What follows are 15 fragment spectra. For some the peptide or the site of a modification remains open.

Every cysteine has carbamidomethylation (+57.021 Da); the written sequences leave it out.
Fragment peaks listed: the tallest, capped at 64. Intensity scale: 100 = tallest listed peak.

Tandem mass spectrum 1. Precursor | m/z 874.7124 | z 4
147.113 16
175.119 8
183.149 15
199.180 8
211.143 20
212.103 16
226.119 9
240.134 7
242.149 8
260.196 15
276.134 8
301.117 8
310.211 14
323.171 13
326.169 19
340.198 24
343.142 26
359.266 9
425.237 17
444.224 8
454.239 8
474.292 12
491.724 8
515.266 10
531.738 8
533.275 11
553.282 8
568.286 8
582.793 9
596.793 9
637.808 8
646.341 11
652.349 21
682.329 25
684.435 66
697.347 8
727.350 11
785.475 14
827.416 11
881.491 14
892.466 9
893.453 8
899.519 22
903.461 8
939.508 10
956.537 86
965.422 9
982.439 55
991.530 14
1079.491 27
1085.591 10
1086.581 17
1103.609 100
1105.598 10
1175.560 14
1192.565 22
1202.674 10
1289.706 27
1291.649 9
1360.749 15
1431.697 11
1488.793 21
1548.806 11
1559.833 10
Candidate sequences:
1) GENPNKPMNPLVTGVFGAIAGAASVFGNTPLDVIK 99%
Precursor mass error: -0.8 ppm
Precursor neutral mass: 3494.820 Da
Ion assignments: y10 at 1103.609, y9 at 956.537, y6 at 684.435, b9 at 982.439, b10 at 1079.491, y12 at 1289.706, PMN internal at 343.142, PNKPMN internal at 682.329, PNK internal at 340.198, y8 at 899.519, b11 at 1192.565, PMNPLV internal at 652.349, y15 at 1488.793, PL internal at 211.143, PLD internal at 326.169, y10-NH3 at 1086.581, PLDV internal at 425.237, NP internal at 212.103, y1 at 147.113, PL-CO internal at 183.149, y2 at 260.196, y13 at 1360.749, y7 at 785.475, b11-NH3 at 1175.560, PLV internal at 310.211, y4 at 474.292, b14-H2O at 1431.697, y10-H2O at 1085.591, y11 at 1202.674, y9-NH3 at 939.508, y16 at 1559.833, b12 at 1291.649, y3 at 359.266, b9-NH3 at 965.422, b11^2 at 596.793, b10-NH3^2 at 531.738, FGA internal at 276.134, b3 at 301.117, b9^2 at 491.724, NPNK internal at 454.239, GAI internal at 242.149, b18-H2O^2 at 903.461, PMNPL internal at 553.282, b12-NH3^2 at 637.808

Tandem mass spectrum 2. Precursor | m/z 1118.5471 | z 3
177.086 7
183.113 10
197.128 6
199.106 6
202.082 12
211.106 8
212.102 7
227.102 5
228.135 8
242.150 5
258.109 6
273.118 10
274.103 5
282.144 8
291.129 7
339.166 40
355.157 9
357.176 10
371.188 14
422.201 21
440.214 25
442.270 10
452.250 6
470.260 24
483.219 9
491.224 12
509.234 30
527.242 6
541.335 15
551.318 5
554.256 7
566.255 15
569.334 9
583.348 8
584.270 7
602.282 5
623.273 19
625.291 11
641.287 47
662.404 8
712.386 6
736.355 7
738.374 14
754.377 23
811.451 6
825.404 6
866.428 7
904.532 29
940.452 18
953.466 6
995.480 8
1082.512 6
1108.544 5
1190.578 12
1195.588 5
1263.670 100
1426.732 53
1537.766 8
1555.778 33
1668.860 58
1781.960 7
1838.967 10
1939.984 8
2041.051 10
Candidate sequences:
1) (pyro)-QVQTSGGLWTECIAQLSPEQQAAIQELLNSA 90%
Precursor mass error: -1.5 ppm
Precursor neutral mass: 3352.619 Da
Ion assignments: b7 at 641.287, b3 at 339.166, b5-H2O at 509.234, b4 at 440.214, ELLN internal at 470.260, b8 at 754.377, b4-H2O at 422.201, b7-H2O at 623.273, b9 at 940.452, b6-H2O at 566.255, SGG internal at 202.082, PEQQAA internal at 625.291, a2 at 183.113, y3-H2O at 273.118, PEQQ internal at 483.219, GGL internal at 228.135, b2 at 211.106, y2 at 177.086, y3 at 291.129, PEQQA internal at 554.256, b8-H2O at 736.355, b6 at 584.270, b5 at 527.242, y3-NH3 at 274.103

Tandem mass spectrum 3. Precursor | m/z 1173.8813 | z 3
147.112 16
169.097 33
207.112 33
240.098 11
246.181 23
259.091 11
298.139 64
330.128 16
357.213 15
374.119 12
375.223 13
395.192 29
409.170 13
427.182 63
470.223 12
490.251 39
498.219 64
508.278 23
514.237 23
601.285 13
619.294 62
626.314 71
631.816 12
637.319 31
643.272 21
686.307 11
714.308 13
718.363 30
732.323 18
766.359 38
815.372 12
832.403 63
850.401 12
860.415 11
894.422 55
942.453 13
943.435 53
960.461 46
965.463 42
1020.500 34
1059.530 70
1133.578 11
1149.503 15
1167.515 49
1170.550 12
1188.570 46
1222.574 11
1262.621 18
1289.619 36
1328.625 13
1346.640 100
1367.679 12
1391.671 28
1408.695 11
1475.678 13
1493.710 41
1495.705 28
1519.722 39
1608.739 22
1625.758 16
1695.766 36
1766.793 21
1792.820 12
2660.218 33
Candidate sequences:
1) SFPAEEAKPPAELEEQASDFGTEVQNVEDEVK 99%
Precursor mass error: +0.2 ppm
Precursor neutral mass: 3518.622 Da
Ion assignments: y12 at 1346.640, PAEEAK internal at 626.314, y9 at 1059.530, PAEEA internal at 498.219, PAE internal at 298.139, y7 at 832.403, PAEE internal at 427.182, y5 at 619.294, y8-NH3 at 943.435, y8 at 960.461, y10 at 1188.570, y13 at 1493.710, y4 at 490.251, y11 at 1289.619, y15 at 1695.766, a2 at 207.112, PA internal at 169.097, y24 at 2660.218, PPAELE internal at 637.319, y6 at 718.363, PPAE internal at 395.192, y2 at 246.181, PPAEL internal at 508.278, y14 at 1608.739, y16 at 1766.793, b6-H2O at 643.272, b7 at 732.323, AEE internal at 330.128, y1 at 147.112, b15 at 1625.758, y3-H2O at 357.213, y12-H2O at 1328.625, b7-H2O at 714.308, y3 at 375.223, y5-H2O at 601.285, y8-H2O at 942.453, b13 at 1367.679, y10-H2O at 1170.550, y7-NH3 at 815.372, EDE internal at 374.119, EE internal at 259.091, b8 at 860.415

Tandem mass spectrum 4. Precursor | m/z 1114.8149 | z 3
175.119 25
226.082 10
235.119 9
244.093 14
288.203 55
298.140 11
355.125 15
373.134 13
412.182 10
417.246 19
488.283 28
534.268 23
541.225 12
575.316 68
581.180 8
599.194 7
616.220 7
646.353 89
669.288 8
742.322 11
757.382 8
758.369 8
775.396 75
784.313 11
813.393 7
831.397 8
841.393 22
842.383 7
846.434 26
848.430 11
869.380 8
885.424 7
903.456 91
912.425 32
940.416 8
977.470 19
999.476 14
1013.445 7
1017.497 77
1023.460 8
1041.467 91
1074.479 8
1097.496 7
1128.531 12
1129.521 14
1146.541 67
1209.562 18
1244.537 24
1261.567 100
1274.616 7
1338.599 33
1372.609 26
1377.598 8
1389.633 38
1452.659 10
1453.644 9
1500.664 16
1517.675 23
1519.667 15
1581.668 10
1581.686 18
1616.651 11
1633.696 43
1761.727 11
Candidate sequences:
1) TAM(ox)STPHVAEPAENEQDEQDENGAEASAELR 98%
Precursor mass error: +0.1 ppm
Precursor neutral mass: 3341.423 Da
Ion assignments: y12 at 1261.567, y9 at 903.456, b10 at 1041.467, y6 at 646.353, y10 at 1017.497, y7 at 775.396, y5 at 575.316, y11 at 1146.541, y2 at 288.203, y15 at 1633.696, y13 at 1389.633, b13 at 1338.599, b9 at 912.425, y4 at 488.283, y13-NH3 at 1372.609, y8 at 846.434, y1 at 175.119, y12-NH3 at 1244.537, PHVAE internal at 534.268, b8 at 841.393, y3 at 417.246, b10-CH4SO at 977.470, b15 at 1581.686, b12 at 1209.562, y14-H2O at 1500.664, ENE-H2O internal at 355.125, EN internal at 244.093, y11-NH3 at 1129.521, ENE internal at 373.134, y11-H2O at 1128.531, PAENE internal at 541.225, b9-CH4SO at 848.430, AEP internal at 298.140, b7 at 742.322, EN-H2O internal at 226.082, PAEN internal at 412.182, PH internal at 235.119, y7-NH3 at 758.369, b10-H2O at 1023.460, PAENEQ internal at 669.288, y7-H2O at 757.382, a8 at 813.393

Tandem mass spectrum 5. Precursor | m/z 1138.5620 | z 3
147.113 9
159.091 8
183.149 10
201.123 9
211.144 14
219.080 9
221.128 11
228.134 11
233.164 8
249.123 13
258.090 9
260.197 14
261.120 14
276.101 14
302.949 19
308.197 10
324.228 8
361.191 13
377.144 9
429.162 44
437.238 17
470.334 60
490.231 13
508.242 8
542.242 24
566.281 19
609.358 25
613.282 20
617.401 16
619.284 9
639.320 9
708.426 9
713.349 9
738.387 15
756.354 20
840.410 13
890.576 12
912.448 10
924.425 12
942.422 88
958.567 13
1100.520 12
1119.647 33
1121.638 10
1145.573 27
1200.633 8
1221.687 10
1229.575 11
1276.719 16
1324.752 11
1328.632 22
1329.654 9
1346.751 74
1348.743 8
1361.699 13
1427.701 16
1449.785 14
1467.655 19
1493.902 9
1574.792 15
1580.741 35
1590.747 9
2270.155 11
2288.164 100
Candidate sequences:
1) MSGITFLNFDPPIEEFNDPYQHLVTTFIK 90%
Precursor mass error: -1.4 ppm
Precursor neutral mass: 3412.664 Da
Ion assignments: y19 at 2288.164, y11 at 1346.751, y5 at 609.358, PPIEE internal at 566.281, PPIE internal at 437.238, y2 at 260.197, b3 at 276.101, b5 at 490.231, y8 at 958.567, y19-H2O at 2270.155, PPI internal at 308.197, y1 at 147.113, y6 at 708.426, NFD internal at 377.144, PYQHL internal at 639.320, b2 at 219.080, b6-H2O at 619.284, b3-H2O at 258.090, PPIEEF internal at 713.349

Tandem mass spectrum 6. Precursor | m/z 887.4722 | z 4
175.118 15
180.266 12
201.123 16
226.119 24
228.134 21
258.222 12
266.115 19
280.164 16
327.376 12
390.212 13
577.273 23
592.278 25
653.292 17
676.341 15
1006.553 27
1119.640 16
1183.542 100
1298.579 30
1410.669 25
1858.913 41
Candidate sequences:
1) KTYITTALGGLIGAIGSAYSVVLNPADSHVEAMAR 90%
Precursor mass error: +1.3 ppm
Precursor neutral mass: 3545.860 Da
Ion assignments: y11 at 1183.542, y17 at 1858.913, b10 at 1006.553, y13 at 1410.669, y11^2 at 592.278, y5 at 577.273, LN internal at 228.134, b11 at 1119.640, y1 at 175.118, y6 at 676.341, b7^2 at 390.212

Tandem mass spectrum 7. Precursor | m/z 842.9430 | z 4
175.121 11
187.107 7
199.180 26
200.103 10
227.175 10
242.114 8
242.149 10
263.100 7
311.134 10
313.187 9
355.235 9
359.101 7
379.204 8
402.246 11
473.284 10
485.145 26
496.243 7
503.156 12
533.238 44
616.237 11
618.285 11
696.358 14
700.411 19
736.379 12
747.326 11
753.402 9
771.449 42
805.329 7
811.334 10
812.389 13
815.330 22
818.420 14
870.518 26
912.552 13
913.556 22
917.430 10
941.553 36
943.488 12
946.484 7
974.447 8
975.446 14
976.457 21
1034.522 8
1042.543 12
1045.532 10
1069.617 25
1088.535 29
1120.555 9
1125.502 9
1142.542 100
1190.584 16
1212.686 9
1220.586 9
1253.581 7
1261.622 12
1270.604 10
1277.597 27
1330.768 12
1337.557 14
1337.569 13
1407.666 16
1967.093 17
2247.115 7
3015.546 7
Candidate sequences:
1) LLQAQLQAQKEELQNLLHQPQGLEEENAR 90%
Precursor mass error: -1.6 ppm
Precursor neutral mass: 3367.743 Da
Ion assignments: y10 at 1142.542, a2 at 199.180, y12 at 1407.666, y6 at 747.326, y5 at 618.285, y1 at 175.121, b2 at 227.175, y8 at 917.430, y11 at 1270.604, b3 at 355.235, LQA internal at 313.187, y11-NH3 at 1253.581, y19 at 2247.115

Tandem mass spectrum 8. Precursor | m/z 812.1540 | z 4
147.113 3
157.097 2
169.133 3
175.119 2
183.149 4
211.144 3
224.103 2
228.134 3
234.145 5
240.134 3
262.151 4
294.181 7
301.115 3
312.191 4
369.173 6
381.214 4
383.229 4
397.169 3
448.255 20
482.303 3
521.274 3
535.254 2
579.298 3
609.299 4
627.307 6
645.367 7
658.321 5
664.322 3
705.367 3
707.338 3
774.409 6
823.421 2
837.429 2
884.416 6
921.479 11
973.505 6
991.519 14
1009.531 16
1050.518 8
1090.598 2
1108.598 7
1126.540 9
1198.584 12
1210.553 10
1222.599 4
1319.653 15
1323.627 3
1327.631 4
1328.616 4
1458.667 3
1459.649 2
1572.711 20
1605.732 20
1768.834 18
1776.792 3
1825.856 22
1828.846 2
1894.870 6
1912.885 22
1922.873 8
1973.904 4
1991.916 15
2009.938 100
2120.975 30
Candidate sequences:
1) EKGPSQPLTAVQPSGPVNMEASRPEGGYFSK 99%
Precursor mass error: +1.4 ppm
Precursor neutral mass: 3244.587 Da
Ion assignments: y19 at 2009.938, y20-NH3 at 2120.975, y17 at 1825.856, y18 at 1912.885, y14 at 1572.711, y16 at 1768.834, b10 at 1009.531, y19-H2O at 1991.916, b10-H2O at 991.519, y11 at 1198.584, b11 at 1108.598, PLT-H2O internal at 294.181, b6 at 627.307, y8 at 884.416, y18-H2O at 1894.870, y2 at 234.145, y6 at 658.321, y12 at 1327.631, PLTA internal at 383.229, PLT internal at 312.191, y3 at 381.214, PL-CO internal at 183.149, VQ internal at 228.134, b2-H2O at 240.134, b7-NH3 at 707.338, y13 at 1458.667, y12^2 at 664.322, PL internal at 211.144, y1 at 147.113, b11-H2O at 1090.598

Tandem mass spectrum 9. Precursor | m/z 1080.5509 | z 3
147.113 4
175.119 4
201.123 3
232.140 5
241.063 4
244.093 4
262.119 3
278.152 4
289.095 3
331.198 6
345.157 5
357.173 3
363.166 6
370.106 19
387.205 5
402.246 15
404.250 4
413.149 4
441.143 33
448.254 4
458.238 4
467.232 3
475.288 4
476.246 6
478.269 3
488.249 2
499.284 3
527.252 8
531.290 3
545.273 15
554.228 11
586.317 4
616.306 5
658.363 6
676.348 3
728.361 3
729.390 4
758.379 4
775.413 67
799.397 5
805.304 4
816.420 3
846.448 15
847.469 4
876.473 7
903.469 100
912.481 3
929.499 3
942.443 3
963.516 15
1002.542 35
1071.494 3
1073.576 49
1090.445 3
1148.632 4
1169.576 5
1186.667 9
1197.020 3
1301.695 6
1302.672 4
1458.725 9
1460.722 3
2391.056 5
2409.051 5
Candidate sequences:
1) WLGEELALGAEVTEAVLPANFESQVSPAPSK 90%
Precursor mass error: -2.7 ppm
Precursor neutral mass: 3238.631 Da
Ion assignments: y14 at 1458.725, y3 at 331.198, b7 at 799.397, b11 at 1169.576, y1 at 147.113, y6 at 586.317, b8 at 912.481, b6 at 728.361, y5 at 499.284

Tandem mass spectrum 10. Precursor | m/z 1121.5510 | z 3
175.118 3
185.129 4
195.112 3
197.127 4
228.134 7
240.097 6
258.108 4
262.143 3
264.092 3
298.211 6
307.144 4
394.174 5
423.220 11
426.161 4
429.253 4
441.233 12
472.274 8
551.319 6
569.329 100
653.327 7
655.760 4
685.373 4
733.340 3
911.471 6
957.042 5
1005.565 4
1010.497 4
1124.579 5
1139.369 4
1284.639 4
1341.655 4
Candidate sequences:
1) EQEGSDLGPQEQLEQVLNMLNVNLDPPLDK 60%
Precursor neutral mass: 3361.631 Da
Ion assignments: y5 at 569.329, LDPP internal at 423.220, y4 at 472.274, QV internal at 228.134, b2-H2O at 240.097, y8 at 911.471, y5-H2O at 551.319, y10 at 1124.579, b4-H2O at 426.161, b2 at 258.108, PP internal at 195.112, y2 at 262.143

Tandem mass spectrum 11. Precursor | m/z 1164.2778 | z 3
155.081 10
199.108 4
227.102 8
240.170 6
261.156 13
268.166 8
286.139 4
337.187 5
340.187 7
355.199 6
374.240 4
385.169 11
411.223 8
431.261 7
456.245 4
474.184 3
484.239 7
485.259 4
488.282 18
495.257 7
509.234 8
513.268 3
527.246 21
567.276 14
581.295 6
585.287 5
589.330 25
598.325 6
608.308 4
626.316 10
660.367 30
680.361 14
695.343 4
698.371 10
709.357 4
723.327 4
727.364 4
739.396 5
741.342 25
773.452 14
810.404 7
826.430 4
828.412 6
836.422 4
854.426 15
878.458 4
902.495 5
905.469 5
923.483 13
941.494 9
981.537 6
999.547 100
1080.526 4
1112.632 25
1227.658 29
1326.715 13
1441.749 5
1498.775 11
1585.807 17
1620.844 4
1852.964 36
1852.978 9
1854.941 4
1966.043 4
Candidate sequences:
1) GEGVGIDVTLPTGEVTLPGISGDVDLPEIATGGLGGK 99%
Precursor mass error: +0.7 ppm
Precursor neutral mass: 3489.812 Da
Ion assignments: y11 at 999.547, y20 at 1852.964, y8 at 660.367, y13 at 1227.658, y7 at 589.330, y12 at 1112.632, PGISGD internal at 527.246, y6 at 488.282, y17 at 1585.807, y9 at 773.452, b10-H2O at 923.483, y14 at 1326.715, y3 at 261.156, PTGE internal at 385.169, y16 at 1498.775, PG internal at 155.081, b10 at 941.494, PEIA internal at 411.223, LPG internal at 268.166, PE internal at 227.102, y5 at 431.261, b6-H2O at 495.257, LPE internal at 340.187, PTGEV internal at 484.239, b9-H2O at 810.404, b9 at 828.412, PGIS internal at 355.199, y11-H2O at 981.537, PTGEVT internal at 585.287, y15 at 1441.749, y10 at 902.495, PT internal at 199.108, y21 at 1966.043, y4 at 374.240, b8 at 727.364, b17-H2O at 1620.844, b8-H2O at 709.357, EGV internal at 286.139, y19^2 at 878.458, b6 at 513.268

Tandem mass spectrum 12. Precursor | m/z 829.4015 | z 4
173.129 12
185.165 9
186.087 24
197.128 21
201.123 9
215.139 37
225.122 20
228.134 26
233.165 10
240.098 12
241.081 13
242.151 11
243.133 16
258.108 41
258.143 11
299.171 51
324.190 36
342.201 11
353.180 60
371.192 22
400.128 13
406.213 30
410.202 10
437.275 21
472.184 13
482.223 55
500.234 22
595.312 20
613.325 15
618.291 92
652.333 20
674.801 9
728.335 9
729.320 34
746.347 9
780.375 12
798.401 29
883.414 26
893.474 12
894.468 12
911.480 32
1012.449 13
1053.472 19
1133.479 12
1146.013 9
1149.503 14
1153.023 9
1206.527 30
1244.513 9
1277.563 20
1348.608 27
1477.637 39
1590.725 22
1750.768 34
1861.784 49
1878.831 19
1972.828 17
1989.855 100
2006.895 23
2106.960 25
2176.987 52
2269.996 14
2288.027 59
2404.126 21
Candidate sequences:
1) EIQELGQLVQAVQQCIEAAGHEHQPDMQK 99%
Precursor mass error: -1.5 ppm
Precursor neutral mass: 3313.577 Da
Ion assignments: y17-NH3 at 1989.855, y5 at 618.291, b3-H2O at 353.180, y20-NH3 at 2288.027, b4-H2O at 482.223, y19 at 2176.987, LGQ internal at 299.171, y16-NH3 at 1861.784, QE internal at 258.108, y13 at 1477.637, a2 at 215.139, y15 at 1750.768, y6-NH3 at 729.320, b8 at 911.480, y10 at 1206.527, y3 at 406.213, b7 at 798.401, y12 at 1348.608, y7 at 883.414, VQ internal at 228.134, GQ internal at 186.087, y17 at 2006.895, b3 at 371.192, b4 at 500.234, y14 at 1590.725, y21 at 2404.126, b6-H2O at 652.333, y11 at 1277.563, b5-H2O at 595.312, b2-H2O at 225.122, y16 at 1878.831, y18^2 at 1053.472, b2 at 243.133, b5 at 613.325, y9 at 1149.503, QPDM internal at 472.184, y8 at 1012.449, b7-H2O at 780.375, QE-H2O internal at 240.098, b8-NH3 at 894.468, b8-H2O at 893.474, IQ internal at 242.151, y2-NH3 at 258.143, y6-H2O at 728.335, y20^2 at 1153.023, y12^2 at 674.801, y6 at 746.347

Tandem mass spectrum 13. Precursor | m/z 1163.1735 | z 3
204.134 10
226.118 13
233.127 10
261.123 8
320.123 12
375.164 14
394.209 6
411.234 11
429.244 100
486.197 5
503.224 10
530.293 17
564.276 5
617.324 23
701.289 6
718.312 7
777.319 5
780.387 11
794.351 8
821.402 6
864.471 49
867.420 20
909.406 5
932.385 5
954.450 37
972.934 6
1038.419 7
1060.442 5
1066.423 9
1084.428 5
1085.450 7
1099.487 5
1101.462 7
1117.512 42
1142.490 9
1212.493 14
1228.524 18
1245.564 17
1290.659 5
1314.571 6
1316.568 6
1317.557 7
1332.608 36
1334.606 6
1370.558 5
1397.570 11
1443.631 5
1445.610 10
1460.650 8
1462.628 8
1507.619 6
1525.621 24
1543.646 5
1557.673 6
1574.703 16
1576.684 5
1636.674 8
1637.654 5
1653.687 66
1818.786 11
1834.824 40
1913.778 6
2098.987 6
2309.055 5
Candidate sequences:
1) SSYSSGYQSHQGQQQPYNQSQYSSYSTPQGK 99%
Precursor mass error: +0.1 ppm
Precursor neutral mass: 3486.499 Da
Ion assignments: y4 at 429.244, b15 at 1653.687, y10 at 1117.512, y16 at 1834.824, y9 at 954.450, y12 at 1332.608, b14 at 1525.621, y6 at 617.324, y8 at 867.420, y11 at 1245.564, y5 at 530.293, y14 at 1574.703, PYN internal at 375.164, b11 at 1212.493, QP internal at 226.118, b3-H2O at 320.123, b13 at 1397.570, y7 at 780.387, y4-H2O at 411.234, QPYN internal at 503.224, y2 at 204.134, PY-CO internal at 233.127, b10-H2O at 1066.423, PY internal at 261.123, b15-NH3 at 1636.674, y13 at 1460.650, PYNQSQ internal at 718.312, y23^2 at 1314.571, b14-H2O at 1507.619, y14-NH3 at 1557.673, y17-H2O^2 at 972.934, b10 at 1084.428, y16-NH3^2 at 909.406, y13-NH3 at 1443.631

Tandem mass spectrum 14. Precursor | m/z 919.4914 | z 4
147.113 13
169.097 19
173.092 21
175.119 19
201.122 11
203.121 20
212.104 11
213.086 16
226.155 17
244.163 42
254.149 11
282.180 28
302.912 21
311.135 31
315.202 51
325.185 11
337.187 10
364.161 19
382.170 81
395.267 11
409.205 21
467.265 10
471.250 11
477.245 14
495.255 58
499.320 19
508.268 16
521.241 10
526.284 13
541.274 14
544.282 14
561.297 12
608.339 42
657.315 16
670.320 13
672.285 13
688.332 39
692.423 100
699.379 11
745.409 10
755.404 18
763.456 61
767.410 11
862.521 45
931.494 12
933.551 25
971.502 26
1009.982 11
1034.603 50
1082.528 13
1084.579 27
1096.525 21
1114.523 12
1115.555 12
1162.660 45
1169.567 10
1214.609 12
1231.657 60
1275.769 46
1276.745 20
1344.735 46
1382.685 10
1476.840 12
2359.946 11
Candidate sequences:
1) MVNTLEPDITVIVGDLSDSEASILQTAVAPLGHLR 90%
Precursor mass error: +3.5 ppm
Precursor neutral mass: 3673.936 Da
Ion assignments: y6 at 692.423, y7 at 763.456, y24^2 at 1231.657, y10 at 1034.603, y12 at 1275.769, y8 at 862.521, y11 at 1162.660, b6 at 688.332, APL internal at 282.180, y9 at 933.551, b10-H2O at 1096.525, a2 at 203.121, y1 at 175.119, b5-H2O at 541.274, b6-H2O at 670.320, PDITV internal at 526.284, b10 at 1114.523

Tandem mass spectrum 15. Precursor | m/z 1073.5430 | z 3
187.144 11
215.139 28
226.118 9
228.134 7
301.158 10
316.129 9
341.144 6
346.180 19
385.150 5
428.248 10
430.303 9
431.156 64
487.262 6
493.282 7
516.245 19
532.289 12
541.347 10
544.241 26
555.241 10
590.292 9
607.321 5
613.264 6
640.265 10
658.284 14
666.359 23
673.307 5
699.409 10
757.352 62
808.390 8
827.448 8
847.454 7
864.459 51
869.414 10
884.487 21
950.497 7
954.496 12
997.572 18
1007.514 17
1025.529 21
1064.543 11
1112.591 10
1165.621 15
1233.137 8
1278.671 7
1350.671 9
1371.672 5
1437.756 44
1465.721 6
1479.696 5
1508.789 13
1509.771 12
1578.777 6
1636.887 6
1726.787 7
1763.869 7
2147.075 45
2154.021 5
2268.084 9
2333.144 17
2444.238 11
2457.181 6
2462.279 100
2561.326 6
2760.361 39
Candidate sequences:
1) (pyro)-QGFDLNVPGGEVDASLKAPEVDIGGAGPDVALK 90%
Precursor mass error: -2.2 ppm
Precursor neutral mass: 3217.607 Da
Ion assignments: y26 at 2462.279, b4 at 431.156, b7 at 757.352, y15 at 1437.756, b5 at 544.241, y10 at 884.487, a5 at 516.245, y11 at 997.572, b6 at 658.284, y16 at 1508.789, y7 at 699.409, y12 at 1112.591, b6-H2O at 640.265, PGGEVD internal at 555.241, AGP internal at 226.118, b3 at 316.129, y4 at 430.303, b18-H2O at 1763.869, LN internal at 228.134, PGGE internal at 341.144, y27 at 2561.326, y17 at 1636.887

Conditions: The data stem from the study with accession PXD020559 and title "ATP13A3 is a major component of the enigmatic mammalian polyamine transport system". The sample was taken from Cricetulus griseus. The study asks why mutant Chinese hamster ovary cells (CHO-MG) take up less polyamine and resist the polyamine synthesis inhibitor MGBG. Label-free membrane proteomics compared four biological replicates each of wild-type CHO and CHO-MG cells, alongside genome sequencing and knockdown or complementation of ATP13A3. Digestion enzyme: trypsin. Spectra were acquired on Q Exactive HF. Charge deconvolution was applied to those fragments whose charge was readable.